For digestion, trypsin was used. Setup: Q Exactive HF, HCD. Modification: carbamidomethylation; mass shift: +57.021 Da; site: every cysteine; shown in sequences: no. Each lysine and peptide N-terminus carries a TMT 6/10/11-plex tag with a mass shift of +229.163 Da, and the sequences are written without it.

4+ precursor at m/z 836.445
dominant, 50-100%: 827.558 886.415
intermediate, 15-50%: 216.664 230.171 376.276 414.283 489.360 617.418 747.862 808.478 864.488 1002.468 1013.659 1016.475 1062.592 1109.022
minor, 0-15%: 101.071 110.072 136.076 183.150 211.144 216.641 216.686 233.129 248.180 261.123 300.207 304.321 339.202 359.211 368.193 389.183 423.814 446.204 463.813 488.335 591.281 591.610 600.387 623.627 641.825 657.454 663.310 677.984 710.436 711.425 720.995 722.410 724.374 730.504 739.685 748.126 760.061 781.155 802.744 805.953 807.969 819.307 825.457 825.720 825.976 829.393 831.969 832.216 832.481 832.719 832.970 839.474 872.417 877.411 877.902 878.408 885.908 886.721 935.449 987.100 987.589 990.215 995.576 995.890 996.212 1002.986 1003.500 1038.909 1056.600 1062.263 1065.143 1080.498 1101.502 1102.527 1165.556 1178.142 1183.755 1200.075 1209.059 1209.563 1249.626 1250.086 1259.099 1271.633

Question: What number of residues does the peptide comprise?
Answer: 25 residues.

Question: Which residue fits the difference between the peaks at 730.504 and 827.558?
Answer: The gap is 97.054, which matches proline (P), residue mass 97.053.

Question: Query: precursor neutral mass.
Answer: 3341.751 Da, found by subtracting 1.00728 from the m/z and multiplying the difference by 4.

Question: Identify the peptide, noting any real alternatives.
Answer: {"QQAHREESSPDYNPYQGISVPLQLK": "firm"}

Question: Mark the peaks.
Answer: 101.071: immonium Q | 110.072: immonium H | 136.076: immonium Y | 183.150: internal PL-CO | 211.144: internal PL | 230.171: whole tag | 233.129: internal PY-CO | 261.123: internal PY | 339.202: internal PLQ | 376.276: y1 | 389.183: internal PYQ | 414.283: y5²⁺ | 446.204: internal PYQG | 463.813: y6²⁺ | 489.360: y2 | 591.281: b13³⁺ | 591.610: b13³⁺ iso1 | 600.387: y3-NH3 | 617.418: y3 | 623.627: b14³⁺ | 641.825: b9²⁺ | 677.984: b15³⁺ | 730.504: y4 | 739.685: b17³⁺ | 747.862: b11²⁺ | 827.558: y5 | 829.393: b12²⁺ | 832.481: b5-H2O | 877.411: b13-H2O²⁺ | 877.902: b13-NH3²⁺ | 878.408: b13-NH3²⁺ iso1 | 886.415: b13²⁺ | 1013.659: y7 | 1016.475: b15²⁺ | 1080.498: b16²⁺ | 1109.022: b17²⁺ | 1165.556: b18²⁺ | 1183.755: y9 | 1200.075: b19-H2O²⁺ | 1209.059: b19²⁺ | 1209.563: b19²⁺ iso1 | 1250.086: b20-NH3²⁺

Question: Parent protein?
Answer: Secretogranin-2 (Scg2, P10362), residues 67 to 91.